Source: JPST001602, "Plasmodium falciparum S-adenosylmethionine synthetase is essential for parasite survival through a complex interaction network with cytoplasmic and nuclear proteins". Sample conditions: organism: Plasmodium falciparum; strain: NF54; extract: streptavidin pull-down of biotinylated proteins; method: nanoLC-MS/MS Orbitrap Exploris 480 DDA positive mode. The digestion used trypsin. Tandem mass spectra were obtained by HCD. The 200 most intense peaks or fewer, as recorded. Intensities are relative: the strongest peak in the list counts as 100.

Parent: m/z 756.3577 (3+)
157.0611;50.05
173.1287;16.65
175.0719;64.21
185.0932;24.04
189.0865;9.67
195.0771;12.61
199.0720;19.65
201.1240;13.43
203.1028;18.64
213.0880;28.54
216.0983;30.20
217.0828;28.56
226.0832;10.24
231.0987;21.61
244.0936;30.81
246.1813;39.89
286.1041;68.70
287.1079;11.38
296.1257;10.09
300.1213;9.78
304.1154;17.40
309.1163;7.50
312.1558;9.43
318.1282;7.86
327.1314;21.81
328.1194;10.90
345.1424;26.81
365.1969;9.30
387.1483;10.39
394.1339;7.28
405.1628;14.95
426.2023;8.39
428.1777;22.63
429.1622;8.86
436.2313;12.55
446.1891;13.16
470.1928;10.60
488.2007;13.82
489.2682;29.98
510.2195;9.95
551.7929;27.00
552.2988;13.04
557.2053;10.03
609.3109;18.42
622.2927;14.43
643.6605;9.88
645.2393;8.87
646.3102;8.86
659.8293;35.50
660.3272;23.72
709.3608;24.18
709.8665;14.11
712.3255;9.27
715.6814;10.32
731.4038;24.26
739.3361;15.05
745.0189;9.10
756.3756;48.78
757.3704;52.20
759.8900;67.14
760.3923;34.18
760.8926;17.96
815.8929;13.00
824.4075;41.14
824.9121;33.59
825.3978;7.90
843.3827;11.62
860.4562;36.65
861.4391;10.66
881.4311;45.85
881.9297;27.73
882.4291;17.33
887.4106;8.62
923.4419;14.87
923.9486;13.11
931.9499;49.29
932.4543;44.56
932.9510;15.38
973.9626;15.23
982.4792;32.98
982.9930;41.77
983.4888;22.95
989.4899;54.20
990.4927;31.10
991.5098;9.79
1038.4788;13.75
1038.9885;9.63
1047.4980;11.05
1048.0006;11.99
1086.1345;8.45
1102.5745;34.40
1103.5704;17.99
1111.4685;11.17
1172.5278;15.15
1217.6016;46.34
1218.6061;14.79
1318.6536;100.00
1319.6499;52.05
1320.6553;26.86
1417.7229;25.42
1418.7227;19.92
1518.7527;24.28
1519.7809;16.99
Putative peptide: SSETTNETVTDIEENKNEVK (secure, 99%)
Theoretical neutral mass: 2266.0448 Da | Explained intensity: 78% | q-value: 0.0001 | Order taken from the database: N15-K16, N17-E18, V19-K20
Fragment assignments: 1318.6536 [y_11]; 286.1041 [b_3-H2O]; 759.8900 [y_13 2+]; 175.0719 [b_2]; 989.4899 [y_8]; 1319.6499 [y_11 13C]; 157.0611 [b_2-H2O]; 931.9499 [y_16 2+]; 1217.6016 [y_10]; 881.4311 [y_15 2+]; 932.4543 [y_16 2+ 13C]; 824.4075 [y_14 2+]; 246.1813 [y_2]; 860.4562 [y_7]; 659.8293 [y_11 2+]; 1102.5745 [y_9]; 760.3923 [y_13 2+ 13C]; 824.9121 [y_14 2+ 13C]; 982.4792 [y_17 2+]; 990.4927 [y_8 13C]; 244.0936 [internal NE]; 216.0983 [internal TN]; 489.2682 [y_4]; 217.0828 [internal SE]; 213.0880 [internal ET-H2O]; 881.9297 [y_15 2+ 13C]; 551.7929 [y_9 2+]; 1320.6553 [y_11 13C2]; 345.1424 [internal TNE]; 1417.7229 [y_12]; 1518.7527 [y_13]; 731.4038 [y_6]; 709.3608 [y_12 2+]; 185.0932 [internal TT-H2O]; 660.3272 [y_11 2+ 13C]; 327.1314 [internal TNE-H2O]; 231.0987 [internal ET]; 1418.7227 [y_12 13C]; 199.0720 [internal SE-H2O]; 203.1028 [internal TT]; 609.3109 [y_10 2+]; 1103.5704 [y_9 13C]; 760.8926 [y_13 2+ 13C2]; 304.1154 [b_3]; 882.4291 [y_15 2+ 13C2]; 173.1287 [internal TV-CO]; 932.9510 [y_16 2+ 13C2]; 973.9626 [y_17-NH3 2+]; 405.1628 [b_4]; 923.4419 [y_16-NH3 2+]; 1218.6061 [y_10 13C]; 709.8665 [y_12 2+ 13C]; 488.2007 [b_5-H2O]; 1038.4788 [y_18-NH3 2+]; 201.1240 [internal TV]; 446.1891 [internal ETTN]; 923.9486 [y_16-NH3 2+ 13C]; 552.2988 [y_9 2+ 13C]; 815.8929 [y_14-NH3 2+]; 287.1079 [b_3-H2O 13C]; 387.1483 [b_4-H2O]; 226.0832 [internal NE-H2O]; 300.1213 [internal SET-H2O]; 189.0865 [internal SE-CO]; 1038.9885 [y_18-NH3 2+ 13C]; 318.1282 [internal SET]